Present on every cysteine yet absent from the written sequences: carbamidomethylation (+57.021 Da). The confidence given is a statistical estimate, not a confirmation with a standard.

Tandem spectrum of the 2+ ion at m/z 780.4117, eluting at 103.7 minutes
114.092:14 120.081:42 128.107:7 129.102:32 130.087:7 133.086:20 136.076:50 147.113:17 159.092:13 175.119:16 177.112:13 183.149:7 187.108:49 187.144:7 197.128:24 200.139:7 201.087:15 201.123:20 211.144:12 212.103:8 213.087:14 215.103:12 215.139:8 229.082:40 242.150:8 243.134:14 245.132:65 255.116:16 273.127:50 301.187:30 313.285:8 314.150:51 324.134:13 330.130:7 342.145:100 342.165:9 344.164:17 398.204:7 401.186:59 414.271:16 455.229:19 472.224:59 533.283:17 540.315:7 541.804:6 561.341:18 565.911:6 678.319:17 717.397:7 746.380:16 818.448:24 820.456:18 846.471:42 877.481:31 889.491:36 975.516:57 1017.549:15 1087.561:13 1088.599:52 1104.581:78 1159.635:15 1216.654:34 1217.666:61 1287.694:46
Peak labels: 114.092: a(1); 120.081: F immonium; 129.102: y(1)-H2O; 130.087: y(1)-NH3; 147.113: y(1); 215.139: LE-CO internal; 242.150: GAL internal; 243.134: LE internal; 245.132: a(2); 255.116: b(2)-H2O; 273.127: b(2); 301.187: y(3); 344.164: b(3); 401.186: b(4); 414.271: y(4); 472.224: b(5); 561.341: y(5); 846.471: y(8); 975.516: y(9); 1088.599: y(10); 1159.635: y(11); 1216.654: y(12); 1287.694: y(13)
Top hit: [Acetyl]-VMAGALEGDIFIGPK
Match confidence: likely
Alternative assignments: [Acetyl]-VMAGALEGDLFIGPK [long shot]
Observed mass: 1558.809 Da

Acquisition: Sample source (organism): Homo sapiens. Sample details: strain: A549; material: cells; treatment: TNF-alpha; extract: FLAG-TNF receptor complex pull-down, in-gel digestion; method: SILAC labelling; fraction: 5. Enzyme used for proteolysis: trypsin. Fragmentation was done with HCD.